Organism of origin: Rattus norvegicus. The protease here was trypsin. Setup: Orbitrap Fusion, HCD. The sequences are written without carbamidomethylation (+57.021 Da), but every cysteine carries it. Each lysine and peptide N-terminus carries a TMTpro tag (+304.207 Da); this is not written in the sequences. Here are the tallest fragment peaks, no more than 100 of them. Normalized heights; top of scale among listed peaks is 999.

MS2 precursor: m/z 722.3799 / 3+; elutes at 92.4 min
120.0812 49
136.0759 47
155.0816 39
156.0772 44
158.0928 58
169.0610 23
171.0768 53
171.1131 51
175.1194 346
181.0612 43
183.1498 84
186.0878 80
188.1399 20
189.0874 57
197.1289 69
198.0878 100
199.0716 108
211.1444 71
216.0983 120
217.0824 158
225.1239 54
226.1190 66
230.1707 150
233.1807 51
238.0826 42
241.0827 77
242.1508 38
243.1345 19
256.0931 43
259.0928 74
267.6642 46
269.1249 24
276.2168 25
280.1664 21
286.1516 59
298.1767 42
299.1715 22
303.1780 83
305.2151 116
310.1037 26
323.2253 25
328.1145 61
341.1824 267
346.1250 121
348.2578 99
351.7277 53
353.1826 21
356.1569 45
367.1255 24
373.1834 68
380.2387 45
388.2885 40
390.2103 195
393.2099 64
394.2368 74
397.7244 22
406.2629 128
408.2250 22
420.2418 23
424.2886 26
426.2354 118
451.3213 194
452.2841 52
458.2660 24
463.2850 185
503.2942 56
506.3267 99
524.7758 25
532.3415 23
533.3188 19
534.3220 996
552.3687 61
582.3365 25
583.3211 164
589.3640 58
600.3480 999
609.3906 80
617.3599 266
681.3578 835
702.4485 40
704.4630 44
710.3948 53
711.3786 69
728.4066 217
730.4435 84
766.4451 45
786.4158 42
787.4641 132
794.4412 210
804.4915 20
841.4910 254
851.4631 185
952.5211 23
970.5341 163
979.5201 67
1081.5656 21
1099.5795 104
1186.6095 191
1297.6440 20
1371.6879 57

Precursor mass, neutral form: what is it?
2164.118 Da = 3 × (m/z − 1.00728).

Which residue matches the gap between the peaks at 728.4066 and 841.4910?
The peaks are 113.0844 apart, matching leucine or isoleucine (L/I) with residue mass 113.0841.

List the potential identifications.
TGAM[+15.9949]LGQSEELQPLSQR (firm)

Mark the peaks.
y5 600.35; b3 534.32; b4 681.36; y1 175.12; b4-CH4SO 617.36; y7 841.49; y6 728.41; b5 794.44; y3 390.21; y10 1186.61; b2 463.29; b6 851.46; y5-NH3 583.32; y8 970.53; int SE 217.08; b6-CH4SO 787.46; b1 406.26; int SEE 346.13; int QS 216.10; int QPLS 426.24; cleaved tag 305.22; int SE-H2O 199.07; y9 1099.58; int QS-H2O 198.09; a3 506.33; int PL-CO 183.15; b5-CH4SO 730.44; y2 303.18; int GQ 186.09; int EE-H2O 241.08; int EE 259.09; int PL 211.14; y6-NH3 711.38; y3-NH3 373.18; b7 979.52; int QP 226.12; int SEE-H2O 328.11; y2-NH3 286.15; y1-NH3 158.09; y12 1371.69; int SE-CO 189.09; y4 503.29; int EL-H2O 225.12; y6-H2O 710.39; int LQPL 452.28; int LG 171.11; a5 766.45; int PLS 298.18; int LQ 242.15; y5-H2O 582.34; y8-H2O 952.52; int LGQ 299.17; y9-H2O 1081.57; int PLS-H2O 280.17; y11-NH3 1297.64; int EL 243.13

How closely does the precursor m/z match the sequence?
Taking 722.3779 as the calculated m/z, the error equals +2.8 ppm.